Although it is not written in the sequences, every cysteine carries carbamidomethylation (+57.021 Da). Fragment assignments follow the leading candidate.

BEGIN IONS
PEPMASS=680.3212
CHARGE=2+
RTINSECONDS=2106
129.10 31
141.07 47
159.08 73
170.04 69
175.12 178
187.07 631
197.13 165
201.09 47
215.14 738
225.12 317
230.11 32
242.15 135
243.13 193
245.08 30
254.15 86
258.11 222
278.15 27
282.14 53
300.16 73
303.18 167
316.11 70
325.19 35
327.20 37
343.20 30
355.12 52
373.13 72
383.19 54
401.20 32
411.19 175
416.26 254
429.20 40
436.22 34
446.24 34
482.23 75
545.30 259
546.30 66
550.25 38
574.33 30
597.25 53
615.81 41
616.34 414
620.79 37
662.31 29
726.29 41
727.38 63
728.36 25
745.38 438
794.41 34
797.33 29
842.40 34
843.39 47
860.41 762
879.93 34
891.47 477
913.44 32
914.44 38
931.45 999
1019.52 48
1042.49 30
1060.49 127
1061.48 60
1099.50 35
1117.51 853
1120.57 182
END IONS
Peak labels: y(1) +R (175.12); y(2) +Q (303.18); y(3) +L (416.26); y(4) +E (545.30); y(5) +A (616.34); y(6) +E (745.38); y(7) +D (860.41); y(8) +A (931.45); y(9) +E (1060.49); y(10) +G (1117.51); b(2) +EL (243.13); b(3) +G (300.16); b(4) +E (429.20); y(6)-NH3 (728.36); y(7)-H2O (842.40); y(8)-H2O (913.44); y(9)-H2O (1042.49); y(10)-H2O (1099.50); y(10)-H2O 2+ (550.25); b(2)-H2O (225.12); b(3)-H2O (282.14); b(4)-H2O (411.19); b(5)-H2O (482.23); b(6)-H2O (597.25); b(7)-H2O (726.29); b(8)-H2O (797.33); a(2) (215.14); a(4) (401.20); int GE-CO (159.08); int GE (187.07); int EA (201.09); int LQ (242.15); int DE (245.08); int GEA (258.11); int EAD (316.11); int GEAD (373.13)
Ranked matches:
1) ELGEADEAELQR (99%)
PTMs: none
Elemental formula: C55H90N16O24
Theoretical neutral mass: 1358.6314 Da
Mass error: -2.6 ppm
Intensity explained: 80%
Protein: Mitochondrial import inner membrane translocase subunit Tim8 B (TIMM8B, Q9Y5J9)
Position in protein: 3-14
Residues the ladder does not order: E1-L2

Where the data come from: Source organism: Homo sapiens. MS2 fragmentation method: HCD.